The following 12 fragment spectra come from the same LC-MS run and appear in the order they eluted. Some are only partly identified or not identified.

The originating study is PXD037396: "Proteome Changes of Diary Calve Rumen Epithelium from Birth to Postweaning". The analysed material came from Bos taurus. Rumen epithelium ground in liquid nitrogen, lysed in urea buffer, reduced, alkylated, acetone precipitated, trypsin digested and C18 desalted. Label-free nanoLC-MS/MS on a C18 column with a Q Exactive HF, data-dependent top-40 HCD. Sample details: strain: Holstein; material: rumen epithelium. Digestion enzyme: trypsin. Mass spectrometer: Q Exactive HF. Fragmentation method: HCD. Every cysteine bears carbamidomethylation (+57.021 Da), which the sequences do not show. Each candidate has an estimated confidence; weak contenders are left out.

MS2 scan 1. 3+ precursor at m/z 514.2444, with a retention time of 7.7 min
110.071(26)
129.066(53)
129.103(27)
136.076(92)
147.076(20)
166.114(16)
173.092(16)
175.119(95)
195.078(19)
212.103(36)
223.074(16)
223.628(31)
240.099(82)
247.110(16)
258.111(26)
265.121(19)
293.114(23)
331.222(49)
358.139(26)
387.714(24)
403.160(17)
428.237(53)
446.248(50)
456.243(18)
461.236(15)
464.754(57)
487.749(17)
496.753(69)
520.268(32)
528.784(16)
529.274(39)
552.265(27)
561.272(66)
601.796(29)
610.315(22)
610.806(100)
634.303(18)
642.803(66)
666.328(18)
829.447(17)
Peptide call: EQYEAM(ox)AEKNRR - 90%
Mods: oxidation on M6
Chemical formula: C62H101N21O23S
Theoretical neutral mass: 1539.7100 Da
Mass error: +0.9 ppm
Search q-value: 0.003
Ions assigned: y1 at 175.119, Imm-Y at 136.076, b2-H2O at 240.099, y3-NH3 at 428.237, y2 at 331.222, y9-NH3++ at 552.265, b2 at 258.111, y8-NH3++ at 487.749, b3-H2O at 403.160, y2++ at 166.114

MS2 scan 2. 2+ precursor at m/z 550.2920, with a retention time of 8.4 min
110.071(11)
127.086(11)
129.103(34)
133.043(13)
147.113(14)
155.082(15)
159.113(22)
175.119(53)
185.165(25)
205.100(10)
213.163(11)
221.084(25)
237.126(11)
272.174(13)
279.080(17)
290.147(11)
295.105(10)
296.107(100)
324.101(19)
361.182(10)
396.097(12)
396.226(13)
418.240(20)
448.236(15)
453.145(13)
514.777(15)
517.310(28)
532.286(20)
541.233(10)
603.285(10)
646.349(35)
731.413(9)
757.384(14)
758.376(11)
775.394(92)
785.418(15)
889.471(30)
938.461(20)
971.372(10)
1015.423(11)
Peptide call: SVQAASNPTPK - 60%; else ERRPRDDR - 10%; else other - 30%
The fragments do not clearly separate these candidates.
Ions assigned under the best match: y1-H2O at 129.103, a2 at 159.113, y8 at 785.418, y9-H2O++ at 448.236, y1 at 147.113

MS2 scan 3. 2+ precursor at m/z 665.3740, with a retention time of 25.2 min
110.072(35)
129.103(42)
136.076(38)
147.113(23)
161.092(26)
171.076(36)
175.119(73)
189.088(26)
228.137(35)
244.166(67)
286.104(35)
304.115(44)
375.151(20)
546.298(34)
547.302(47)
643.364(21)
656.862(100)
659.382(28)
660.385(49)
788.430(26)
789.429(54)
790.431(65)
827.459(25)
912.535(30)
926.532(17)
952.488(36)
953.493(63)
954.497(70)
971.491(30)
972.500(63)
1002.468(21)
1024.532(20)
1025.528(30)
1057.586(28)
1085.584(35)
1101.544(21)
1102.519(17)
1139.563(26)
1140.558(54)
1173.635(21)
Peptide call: RNNVVLMVTQR - 90%
Mods: none
Chemical formula: C55H100N20O16S
Theoretical neutral mass: 1328.7347 Da
Mass error: -0.9 ppm
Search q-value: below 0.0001
Ions assigned: precursor-NH3++ at 656.862, y1 at 175.119, b7 at 827.459, y10 at 1173.635, b8 at 926.532

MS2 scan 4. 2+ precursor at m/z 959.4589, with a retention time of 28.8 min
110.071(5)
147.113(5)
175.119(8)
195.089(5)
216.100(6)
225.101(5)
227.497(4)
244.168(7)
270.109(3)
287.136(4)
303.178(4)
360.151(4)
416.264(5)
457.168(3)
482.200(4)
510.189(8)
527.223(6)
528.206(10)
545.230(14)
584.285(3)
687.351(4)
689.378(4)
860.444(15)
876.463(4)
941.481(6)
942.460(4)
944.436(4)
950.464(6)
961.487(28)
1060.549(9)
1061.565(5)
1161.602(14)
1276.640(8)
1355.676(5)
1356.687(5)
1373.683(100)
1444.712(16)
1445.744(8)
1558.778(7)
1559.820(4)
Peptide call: GSNTNAPDTVTGNCLLQR - 99%
Mods: only the fixed ones
Chemical formula: C76H128N26O30S
Theoretical neutral mass: 1916.9010 Da
Mass error: +1.2 ppm
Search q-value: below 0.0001
Ions assigned: y12 at 1373.683, y8 at 961.487, y13 at 1444.712, y7 at 860.444, b6 at 545.230, y10 at 1161.602, b6-NH3 at 528.206, y9 at 1060.549, y11 at 1276.640, y1 at 175.119, y14 at 1558.778, b6-H2O at 527.223, precursor-H2O++ at 950.464, y12-H2O isotope at 1356.687, y3 at 416.264, y12-H2O at 1355.676, y2 at 303.178, y12++ at 687.351, y5 at 689.378, b4 at 360.151, internal TNA at 287.136, b5-NH3 at 457.168

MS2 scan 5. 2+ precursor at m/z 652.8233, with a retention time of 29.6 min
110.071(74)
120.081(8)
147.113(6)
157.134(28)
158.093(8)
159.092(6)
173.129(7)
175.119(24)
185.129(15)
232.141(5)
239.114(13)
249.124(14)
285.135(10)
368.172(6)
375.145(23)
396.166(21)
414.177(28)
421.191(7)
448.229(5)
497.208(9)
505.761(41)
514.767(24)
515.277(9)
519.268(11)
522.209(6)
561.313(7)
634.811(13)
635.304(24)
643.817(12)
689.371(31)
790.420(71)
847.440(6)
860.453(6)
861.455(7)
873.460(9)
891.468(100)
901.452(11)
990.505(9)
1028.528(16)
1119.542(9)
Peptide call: EFHTTGLAWSR - 99%
Mods: none
Chemical formula: C59H85N17O17
Theoretical neutral mass: 1303.6309 Da
Mass error: +0.9 ppm
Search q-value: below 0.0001
Ions assigned: y8 at 891.468, Imm-H at 110.071, y7 at 790.420, y9-H2O++ at 505.761, y6 at 689.371, internal LA-CO at 157.134, b3 at 414.177, y9++ at 514.767, y1 at 175.119, b3-H2O at 396.166, y9 at 1028.528, internal LA at 185.129, a2 at 249.124, internal HT at 239.114, precursor-H2O++ at 643.817, y4 at 519.268, internal FH at 285.135, y8-H2O at 873.460, y1-NH3 at 158.093, Imm-F at 120.081, Imm-W at 159.092, y3 at 448.229

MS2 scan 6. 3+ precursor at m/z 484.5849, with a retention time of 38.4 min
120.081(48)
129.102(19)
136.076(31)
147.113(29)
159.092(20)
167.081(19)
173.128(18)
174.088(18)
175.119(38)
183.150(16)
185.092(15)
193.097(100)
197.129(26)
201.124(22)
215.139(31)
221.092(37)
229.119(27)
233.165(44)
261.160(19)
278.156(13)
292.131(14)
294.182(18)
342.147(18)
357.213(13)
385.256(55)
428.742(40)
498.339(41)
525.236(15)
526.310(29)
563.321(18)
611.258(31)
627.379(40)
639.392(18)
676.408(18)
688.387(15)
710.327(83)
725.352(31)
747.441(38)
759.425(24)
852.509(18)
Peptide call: NSPDWGGVITLHR - 90%
Mods: none
Chemical formula: C64H98N20O19
Theoretical neutral mass: 1450.7317 Da
Mass error: +0.8 ppm
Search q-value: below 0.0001
Ions assigned: y1 at 175.119, y4 at 526.310, Imm-W at 159.092, a2 at 174.088, y8 at 852.509, y5 at 639.392
Further peaks fit a co-eluting peptide: GYALTALMK, 2+, precursor 484.27. Ions: y1 at 147.113, b2 at 221.092, y2 at 278.156, b3 at 292.131, y5 at 563.321, y6 at 676.408, y7 at 747.441

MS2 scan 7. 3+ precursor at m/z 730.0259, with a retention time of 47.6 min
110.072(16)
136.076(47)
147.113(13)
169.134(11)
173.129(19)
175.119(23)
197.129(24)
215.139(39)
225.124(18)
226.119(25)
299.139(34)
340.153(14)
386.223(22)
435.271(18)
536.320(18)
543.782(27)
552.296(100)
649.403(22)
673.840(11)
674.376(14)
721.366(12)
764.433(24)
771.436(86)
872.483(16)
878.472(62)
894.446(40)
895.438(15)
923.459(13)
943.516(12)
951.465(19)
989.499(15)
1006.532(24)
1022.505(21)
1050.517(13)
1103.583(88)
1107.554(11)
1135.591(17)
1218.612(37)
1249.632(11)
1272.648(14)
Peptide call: YYQNAYLHLQPFYNPTR - 90%
Mods: none
Chemical formula: C104H142N26O27
Theoretical neutral mass: 2187.0538 Da
Mass error: +1.0 ppm
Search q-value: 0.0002
Ions assigned: Imm-Y at 136.076, y7 at 894.446, a2 at 299.139, y1 at 175.119, y8 at 1022.505, y9 at 1135.591, Imm-H at 110.072, y10 at 1272.648

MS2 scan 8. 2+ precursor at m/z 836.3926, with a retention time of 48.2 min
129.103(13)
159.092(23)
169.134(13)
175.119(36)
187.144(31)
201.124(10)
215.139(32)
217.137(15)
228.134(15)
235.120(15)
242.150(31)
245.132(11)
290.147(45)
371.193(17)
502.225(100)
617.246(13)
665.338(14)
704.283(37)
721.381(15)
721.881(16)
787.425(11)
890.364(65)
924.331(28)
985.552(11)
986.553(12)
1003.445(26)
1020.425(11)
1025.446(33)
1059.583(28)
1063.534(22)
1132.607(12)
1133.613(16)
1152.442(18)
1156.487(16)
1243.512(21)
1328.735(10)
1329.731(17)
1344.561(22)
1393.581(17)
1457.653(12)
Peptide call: TILTSMGMGDAFSQGR - 90%
Mods: none
Chemical formula: C69H114N20O24S2
Theoretical neutral mass: 1670.7756 Da
Mass error: -3.0 ppm
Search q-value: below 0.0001
Ions assigned: y1 at 175.119, y10 at 1025.446, b2 at 215.139, a2 at 187.144, y13 at 1344.561, y12 at 1243.512, y11 at 1156.487, y6 at 665.338, y14 at 1457.653
Further peaks fit a co-eluting peptide: LQEVPHEGPMCDLLWSDPDDR, 3+, precursor 837.04. Ions: b2 at 242.150, y2 at 290.147, b3 at 371.193, y4 at 502.225, y6 at 704.283, y7 at 890.364, y8 at 1003.445, b12 at 1393.581

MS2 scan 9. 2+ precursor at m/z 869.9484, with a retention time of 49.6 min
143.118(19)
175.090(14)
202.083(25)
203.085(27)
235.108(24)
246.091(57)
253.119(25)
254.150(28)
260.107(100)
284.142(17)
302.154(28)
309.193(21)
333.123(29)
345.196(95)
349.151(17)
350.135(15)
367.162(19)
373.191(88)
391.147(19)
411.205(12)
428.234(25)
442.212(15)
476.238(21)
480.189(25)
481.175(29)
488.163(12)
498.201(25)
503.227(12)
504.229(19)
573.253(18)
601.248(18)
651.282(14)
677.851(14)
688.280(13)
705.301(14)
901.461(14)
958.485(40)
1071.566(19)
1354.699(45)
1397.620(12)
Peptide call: VGPMPWLGPQTDEAIK - 90%
Mods: none
Chemical formula: C79H123N19O23S
Theoretical neutral mass: 1737.8760 Da
Mass error: +3.6 ppm
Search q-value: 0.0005
Ions assigned: y12 at 1354.699, y9 at 958.485, b3 at 254.150, y10 at 1071.566, y12++ at 677.851, y8 at 901.461

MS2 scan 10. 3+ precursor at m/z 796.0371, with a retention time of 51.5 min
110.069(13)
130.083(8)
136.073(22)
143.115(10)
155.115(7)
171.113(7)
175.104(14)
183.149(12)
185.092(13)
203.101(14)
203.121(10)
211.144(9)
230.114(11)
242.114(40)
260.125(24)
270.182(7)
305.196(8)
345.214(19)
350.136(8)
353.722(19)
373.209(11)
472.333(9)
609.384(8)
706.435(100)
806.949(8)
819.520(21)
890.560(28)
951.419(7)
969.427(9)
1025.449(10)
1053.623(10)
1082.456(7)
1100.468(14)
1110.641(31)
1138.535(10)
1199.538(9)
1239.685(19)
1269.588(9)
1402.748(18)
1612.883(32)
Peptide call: MMDKVEFVHMLNATMCATTR - 60%; else other - 40%
Ions assigned: Imm-H at 110.069, y9 at 1025.449, y10 at 1138.535, y11 at 1269.588
Further peaks fit a co-eluting peptide: TTGIVMDSGDGVTHTVPIYEGYALPHAILR, 4+, precursor 796.66. Ions: b2 at 203.101, b3 at 260.125, b4 at 373.209, y5 at 609.384, y6 at 706.435, y7 at 819.520, y8 at 890.560, y9 at 1053.623, y10 at 1110.641, y11 at 1239.685, y12 at 1402.748, y14 at 1612.883

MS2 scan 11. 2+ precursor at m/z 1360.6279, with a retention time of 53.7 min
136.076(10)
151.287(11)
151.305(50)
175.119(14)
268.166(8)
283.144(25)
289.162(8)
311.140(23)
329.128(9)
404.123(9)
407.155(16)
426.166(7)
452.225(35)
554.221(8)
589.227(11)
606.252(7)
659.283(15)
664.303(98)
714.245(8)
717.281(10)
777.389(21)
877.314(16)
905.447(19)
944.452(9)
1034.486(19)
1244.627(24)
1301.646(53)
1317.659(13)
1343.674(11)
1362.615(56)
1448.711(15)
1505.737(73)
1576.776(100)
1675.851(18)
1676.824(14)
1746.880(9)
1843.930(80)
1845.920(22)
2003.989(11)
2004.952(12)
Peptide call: YFYDQCPAVAGFGPIEQLPDYNR - 99%
Mods: only the fixed ones
Chemical formula: C125H174N30O37S
Theoretical neutral mass: 2719.2377 Da
Mass error: +1.3 ppm
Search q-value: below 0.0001
Ions assigned: y14 at 1576.776, y5 at 664.303, y17 at 1843.930, y13 at 1505.737, y11 at 1301.646, y3 at 452.225, a2 at 283.144, y10 at 1244.627, b2 at 311.140, y6 at 777.389, y7 at 905.447, y8 at 1034.486, y15 at 1675.851, internal YDQ at 407.155, b6 at 877.314, y12 at 1448.711, y1 at 175.119, b4 at 589.227, b5 at 717.281, Imm-Y at 136.076, internal CPA at 329.128, y16 at 1746.880, internal DQC at 404.123, internal FYDQ at 554.221, y2 at 289.162, internal PAV at 268.166, internal FYD at 426.166

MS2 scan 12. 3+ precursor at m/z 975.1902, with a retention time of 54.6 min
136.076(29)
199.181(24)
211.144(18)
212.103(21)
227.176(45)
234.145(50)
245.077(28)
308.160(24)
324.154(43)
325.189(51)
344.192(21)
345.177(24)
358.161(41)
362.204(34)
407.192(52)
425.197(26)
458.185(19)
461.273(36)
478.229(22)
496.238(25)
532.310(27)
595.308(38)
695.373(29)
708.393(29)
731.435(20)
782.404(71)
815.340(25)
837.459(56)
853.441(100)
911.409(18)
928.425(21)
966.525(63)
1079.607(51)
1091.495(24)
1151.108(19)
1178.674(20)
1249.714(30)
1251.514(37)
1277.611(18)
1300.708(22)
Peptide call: NPILWNVADVVIRFPEDDVPSTVLSK - 60%; else other - 40%
Ions assigned: b7 at 837.459, b3 at 325.189, y2 at 234.145, y11++ at 595.308, b3-NH3 at 308.160, b2 at 212.103, y7 at 731.435